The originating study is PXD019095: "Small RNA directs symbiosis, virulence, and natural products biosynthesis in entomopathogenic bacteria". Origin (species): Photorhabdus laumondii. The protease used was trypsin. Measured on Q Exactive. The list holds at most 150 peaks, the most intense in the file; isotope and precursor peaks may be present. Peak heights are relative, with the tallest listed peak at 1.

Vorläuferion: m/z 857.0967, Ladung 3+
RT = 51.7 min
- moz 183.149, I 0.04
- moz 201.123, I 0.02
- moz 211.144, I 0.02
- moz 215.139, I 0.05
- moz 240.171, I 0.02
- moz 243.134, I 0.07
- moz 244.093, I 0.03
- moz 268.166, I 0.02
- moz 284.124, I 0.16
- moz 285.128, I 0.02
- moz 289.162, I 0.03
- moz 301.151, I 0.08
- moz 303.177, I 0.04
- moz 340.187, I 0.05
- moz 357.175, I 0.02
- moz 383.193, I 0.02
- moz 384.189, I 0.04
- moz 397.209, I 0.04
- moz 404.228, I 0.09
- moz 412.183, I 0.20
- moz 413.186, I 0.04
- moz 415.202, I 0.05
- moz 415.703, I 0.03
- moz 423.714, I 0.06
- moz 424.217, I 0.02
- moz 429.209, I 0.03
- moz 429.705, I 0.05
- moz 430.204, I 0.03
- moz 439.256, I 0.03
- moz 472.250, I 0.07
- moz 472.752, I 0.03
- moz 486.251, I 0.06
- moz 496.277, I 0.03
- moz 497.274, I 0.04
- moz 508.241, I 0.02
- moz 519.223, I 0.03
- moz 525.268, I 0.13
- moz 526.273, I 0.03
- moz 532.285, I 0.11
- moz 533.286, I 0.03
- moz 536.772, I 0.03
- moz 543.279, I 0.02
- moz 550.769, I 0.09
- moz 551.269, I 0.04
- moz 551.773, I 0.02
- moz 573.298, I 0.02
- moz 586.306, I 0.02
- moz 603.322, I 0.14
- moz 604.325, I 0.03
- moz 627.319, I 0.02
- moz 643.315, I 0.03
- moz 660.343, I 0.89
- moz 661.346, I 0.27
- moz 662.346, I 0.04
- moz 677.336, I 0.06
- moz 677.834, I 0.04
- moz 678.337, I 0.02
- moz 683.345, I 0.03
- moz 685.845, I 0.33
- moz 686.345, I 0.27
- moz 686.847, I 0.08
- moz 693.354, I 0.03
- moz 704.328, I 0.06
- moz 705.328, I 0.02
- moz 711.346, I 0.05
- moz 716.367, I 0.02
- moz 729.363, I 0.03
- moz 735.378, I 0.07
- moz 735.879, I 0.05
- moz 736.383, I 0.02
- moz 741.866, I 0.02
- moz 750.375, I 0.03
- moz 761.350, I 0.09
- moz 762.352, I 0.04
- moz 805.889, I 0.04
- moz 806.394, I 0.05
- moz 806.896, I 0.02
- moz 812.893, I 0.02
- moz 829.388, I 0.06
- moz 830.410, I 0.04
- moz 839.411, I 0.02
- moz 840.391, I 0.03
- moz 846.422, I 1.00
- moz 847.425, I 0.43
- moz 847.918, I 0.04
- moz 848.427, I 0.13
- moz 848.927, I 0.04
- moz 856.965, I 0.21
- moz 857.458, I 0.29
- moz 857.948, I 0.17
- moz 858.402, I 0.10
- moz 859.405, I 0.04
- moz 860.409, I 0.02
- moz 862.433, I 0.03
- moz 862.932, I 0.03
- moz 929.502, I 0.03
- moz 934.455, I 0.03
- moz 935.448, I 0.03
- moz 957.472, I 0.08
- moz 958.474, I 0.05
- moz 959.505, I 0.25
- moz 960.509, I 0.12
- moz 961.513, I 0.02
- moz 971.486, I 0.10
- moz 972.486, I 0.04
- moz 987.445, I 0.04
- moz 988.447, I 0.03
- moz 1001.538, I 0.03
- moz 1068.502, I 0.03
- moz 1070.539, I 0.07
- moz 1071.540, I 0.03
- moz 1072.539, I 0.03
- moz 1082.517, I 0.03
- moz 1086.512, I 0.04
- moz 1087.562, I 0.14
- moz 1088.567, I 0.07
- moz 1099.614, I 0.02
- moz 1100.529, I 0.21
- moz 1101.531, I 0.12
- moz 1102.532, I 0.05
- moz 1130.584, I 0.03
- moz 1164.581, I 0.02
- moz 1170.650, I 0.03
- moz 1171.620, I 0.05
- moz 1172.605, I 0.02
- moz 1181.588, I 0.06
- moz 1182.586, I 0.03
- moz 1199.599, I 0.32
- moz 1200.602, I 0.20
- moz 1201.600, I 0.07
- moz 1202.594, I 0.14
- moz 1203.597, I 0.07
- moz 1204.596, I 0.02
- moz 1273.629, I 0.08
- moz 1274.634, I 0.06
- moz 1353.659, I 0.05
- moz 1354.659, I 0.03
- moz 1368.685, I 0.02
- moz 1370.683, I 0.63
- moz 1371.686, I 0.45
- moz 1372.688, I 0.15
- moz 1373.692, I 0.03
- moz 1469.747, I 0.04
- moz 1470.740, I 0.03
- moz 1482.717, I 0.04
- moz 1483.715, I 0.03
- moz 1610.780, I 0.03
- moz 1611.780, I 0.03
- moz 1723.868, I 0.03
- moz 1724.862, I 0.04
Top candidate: IEKDSMGPIEVPADQLWGAQTQR
Estimated probability: 99%
Modified residues: none
Elemental formula: C111H177N31O37S
Precursor mass error: +1.6 ppm
Matched intensity: 82%
Taxon: Photorhabdus laumondii
Observed mass: 2568.268 Da
Order taken from the database: I1-E2, K3-D4, S5-M6, Q22-R23
Ion assignments:
y7: 846.422
y6: 660.343
y12: 1370.683
y12 iso1: 1371.686
y7 iso1: 847.425
y12++: 685.845
b11: 1199.599
y6 iso1: 661.346
y12++ iso1: 686.345
y8: 959.505
b10: 1100.529
int(PADQ): 412.183
b11 iso1: 1200.602
int(PAD): 284.124
y12 iso2: 1372.688
y10: 1202.594
y5: 603.322
y9: 1087.562
y7 iso2: 848.427
int(PADQL): 525.268
b10 iso1: 1101.531
y8 iso1: 960.509
y4: 532.285
b9: 971.486
b7: 761.350
y3: 404.228
b10++: 550.769
int(AQT): 301.151
y11: 1273.629
y12++ iso2: 686.847
y10 iso1: 1203.597
y9 iso1: 1088.567
b2: 243.134
b11 iso2: 1201.600
y9-NH3: 1070.539
y13++: 735.378
b6: 704.328
b11-H2O: 1181.588
y12-NH3++: 677.336
b4: 486.251
y7++: 423.714
y11 iso1: 1274.634
y7-NH3: 829.388
a2: 215.139
int(PADQLW): 711.346
y7-NH3++: 415.202
y12-NH3: 1353.659
b8++: 429.705
b15++ iso1: 806.394
y13++ iso1: 735.879
b10 iso2: 1102.532
int(PIE): 340.187
int(GPIE): 397.209
b10++ iso1: 551.269
y12-NH3++ iso1: 677.834
b14: 1482.717
int(PI-CO): 183.149
b9 iso1: 972.486
b15++: 805.889
y6 iso2: 662.346
int(PADQ) iso1: 413.186
y13: 1469.747
y2: 303.177
b16 iso1: 1724.862
b7 iso1: 762.352
b16: 1723.868
y5 iso1: 604.325
y9-NH3 iso1: 1071.540
b8++ iso1: 430.204
y12-NH3 iso1: 1354.659
int(DQ): 244.093
b16++ iso1: 862.932
int(AQTQ): 429.209
b15: 1610.780
b14 iso1: 1483.715
b11-H2O iso1: 1182.586
int(PIEV): 439.256
b10-H2O: 1082.517
b8-H2O: 840.391
y12 iso3: 1373.692
y7-NH3++ iso1: 415.703
b15 iso1: 1611.780
y6-NH3: 643.315
y4 iso1: 533.286
a10: 1072.539
y13 iso1: 1470.740
int(PADQL) iso1: 526.273
b16++: 862.433
y8 iso2: 961.513
y7++ iso1: 424.217
int(VPAD): 383.193
int(GPI): 268.166
b14++: 741.866
y12-NH3++ iso2: 678.337
int(DQL): 357.175
y10 iso2: 1204.596
int(PAD) iso1: 285.128
b6 iso1: 705.328
int(PI): 211.144
b10++ iso2: 551.773
y13++ iso2: 736.383
b15++ iso2: 806.896